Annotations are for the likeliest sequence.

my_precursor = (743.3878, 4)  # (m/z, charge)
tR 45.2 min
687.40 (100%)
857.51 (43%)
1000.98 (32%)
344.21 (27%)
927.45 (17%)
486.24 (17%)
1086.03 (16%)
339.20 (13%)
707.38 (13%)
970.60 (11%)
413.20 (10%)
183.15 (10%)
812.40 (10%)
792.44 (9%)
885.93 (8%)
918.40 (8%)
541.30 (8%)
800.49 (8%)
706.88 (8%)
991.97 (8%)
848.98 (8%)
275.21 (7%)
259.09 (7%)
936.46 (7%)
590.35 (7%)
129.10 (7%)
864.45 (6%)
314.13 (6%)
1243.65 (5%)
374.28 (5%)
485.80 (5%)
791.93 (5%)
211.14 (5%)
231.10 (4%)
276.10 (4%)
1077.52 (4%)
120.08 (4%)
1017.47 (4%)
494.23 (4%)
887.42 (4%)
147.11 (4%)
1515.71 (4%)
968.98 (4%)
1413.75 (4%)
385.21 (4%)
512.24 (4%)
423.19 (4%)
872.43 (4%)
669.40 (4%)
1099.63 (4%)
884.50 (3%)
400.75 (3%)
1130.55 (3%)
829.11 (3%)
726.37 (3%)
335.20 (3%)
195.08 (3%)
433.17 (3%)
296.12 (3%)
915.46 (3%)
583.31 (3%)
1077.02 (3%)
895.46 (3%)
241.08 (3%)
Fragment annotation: 120.08 [imm(F)]; 129.10 [y1-H2O]; 147.11 [y1]; 183.15 [a2]; 211.14 [b2]; 231.10 [int TE]; 275.21 [y2]; 276.10 [int QM(+15.99)]; 296.12 [int PSE-H2O]; 314.13 [int PSE]; 335.20 [y6-H2O(2+)]; 339.20 [b3]; 344.21 [y6(2+)]; 374.28 [y3]; 385.21 [int GDVL]; 400.75 [y7(2+)]; 413.20 [int PSEV]; 433.17 [int PYGD]; 485.80 [y9(2+)]; 486.24 [b4]; 541.30 [int PSEVK]; 590.35 [y5]; 669.40 [y6-H2O]; 687.40 [y6]; 726.37 [b13(2+)]; 800.49 [y7]; 812.40 [b15(2+)]; 829.11 [y23(3+)]; 857.51 [y8]; 864.45 [y16(2+)]; 885.93 [b16(2+)]; 918.40 [b8]; 927.45 [b17-H2O(2+)]; 936.46 [b17(2+)]; 970.60 [y9]; 991.97 [b18-H2O(2+)]; 1000.98 [b18(2+)]; 1017.47 [b9]; 1077.02 [b20-H2O(2+)]; 1077.52 [b20-NH3(2+)]; 1086.03 [b20(2+)]; 1099.63 [y10]; 1130.55 [b10]; 1243.65 [b11]
Assignment: PIQM(+15.99)PYGDVLIHAGDFTELGLPSEVKK (99%)
Modified residues: oxidation on M4 | Chemical formula: C135H212N32O41S | Mass error: +0.4 ppm | Matched intensity: 83% | Bonds covered: 19 of 26 | Protein: Metallophosphoesterase domain-containing protein 1 (MPPED1, O15442) | Position in protein: 104-130 | Species: Homo sapiens

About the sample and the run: Taxon: Homo sapiens. Method used for fragmentation: HCD.